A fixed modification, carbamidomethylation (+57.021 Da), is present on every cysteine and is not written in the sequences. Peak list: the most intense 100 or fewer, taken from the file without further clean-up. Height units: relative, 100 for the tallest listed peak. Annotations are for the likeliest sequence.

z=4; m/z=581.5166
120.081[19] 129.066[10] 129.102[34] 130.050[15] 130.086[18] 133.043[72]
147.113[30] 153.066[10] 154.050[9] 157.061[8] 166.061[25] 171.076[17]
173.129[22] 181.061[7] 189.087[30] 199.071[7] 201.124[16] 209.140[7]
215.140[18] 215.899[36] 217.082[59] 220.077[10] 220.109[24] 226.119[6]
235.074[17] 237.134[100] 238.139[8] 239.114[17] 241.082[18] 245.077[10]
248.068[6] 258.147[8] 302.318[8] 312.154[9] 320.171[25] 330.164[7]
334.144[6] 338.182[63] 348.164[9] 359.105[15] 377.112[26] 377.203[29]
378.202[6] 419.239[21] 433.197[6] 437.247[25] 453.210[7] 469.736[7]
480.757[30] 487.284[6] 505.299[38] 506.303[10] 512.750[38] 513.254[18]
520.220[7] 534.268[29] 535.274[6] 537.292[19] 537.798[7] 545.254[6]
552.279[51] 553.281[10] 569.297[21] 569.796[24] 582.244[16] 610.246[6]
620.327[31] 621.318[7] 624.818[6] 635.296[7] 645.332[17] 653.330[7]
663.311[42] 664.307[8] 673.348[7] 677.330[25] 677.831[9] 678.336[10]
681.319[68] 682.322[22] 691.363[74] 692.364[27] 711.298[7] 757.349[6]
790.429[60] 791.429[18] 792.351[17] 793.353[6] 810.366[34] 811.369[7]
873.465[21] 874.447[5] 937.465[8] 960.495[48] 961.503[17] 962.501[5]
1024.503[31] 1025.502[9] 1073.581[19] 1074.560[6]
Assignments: y1-H2O (129.102), y1-NH3 (130.086), C(cam) immonium (133.043), y1 (147.113), internal TV-CO (173.129), internal SE-CO (189.087), internal SE-H2O (199.071), internal TV (201.124), a2 (209.140), internal SE (217.082), internal CS-CO (220.077), internal SM[+15.9949] (235.074), b2 (237.134), b2 13C (238.139), internal HT (239.114), internal DE (245.077), internal CS (248.068), y2-H2O (258.147), internal SEL-H2O (312.154), b3-H2O (320.171), internal SEL (330.164), internal SM[+15.9949]V (334.144), b3 (338.182), internal ECS (377.112), y3 (377.203), b4-H2O (419.239), b4 (437.247), internal HTVD (453.210), y9-CH4SO 2+ (480.757), y4-H2O (487.284), y4 (505.299), y4 13C (506.303), y9 2+ (512.750), y9 2+ 13C (513.254), b9-H2O 2+ (520.220), b5-H2O (534.268), b5-H2O 13C (535.274), y10-CH4SO 2+ (537.292), y10-CH4SO 2+ 13C (537.798), b5 (552.279), b5 13C (553.281), y10 2+ (569.297), y10 2+ 13C (569.796), y5 (620.327), y11-H2O 2+ (624.818), y12-CH4SO 2+ (645.332), a6 (653.330), b6-H2O (663.311), y6-H2O (673.348), y12 2+ (677.330), y12 2+ 13C (677.831), y12 2+ 13C2 (678.336), b6 (681.319), b6 13C (682.322), y6 (691.363), y6 13C (692.364), y13 2+ (757.349), y7 (790.429), y7 13C (791.429), b7-H2O (792.351), b7-H2O 13C (793.353), b7 (810.366), b7 13C (811.369), y8-CH4SO (873.465), y8 (937.465), y9-CH4SO (960.495), y9-CH4SO 13C (961.503), y9-CH4SO 13C2 (962.501), y9 (1024.503), y9 13C (1025.502), y10-CH4SO (1073.581)
First choice: VHTVDEECSELSM[+15.9949]VADKTEK, 99%
PTMs: oxidation on M13 | Chemical formula: C94H155N25O39S2 | Precursor error: +0.8 ppm | Explained intensity: 83% | Bonds covered: 16 of 19 | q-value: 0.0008 | Organism: Mus musculus | Measured neutral mass: 2322.037 Da | Order taken from the database: V1-H2, S9-E10, T18-E19

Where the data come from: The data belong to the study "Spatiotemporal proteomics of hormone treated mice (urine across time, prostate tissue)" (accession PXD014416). This sample is of Mus musculus origin. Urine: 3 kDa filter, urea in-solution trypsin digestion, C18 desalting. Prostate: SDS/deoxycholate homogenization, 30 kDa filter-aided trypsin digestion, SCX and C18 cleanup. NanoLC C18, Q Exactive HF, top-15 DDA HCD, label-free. Sample conditions: material: urine; treatment: untreated (before hormone pellet); time: 0 weeks. Digestion enzyme: trypsin. Fragmentation type: HCD.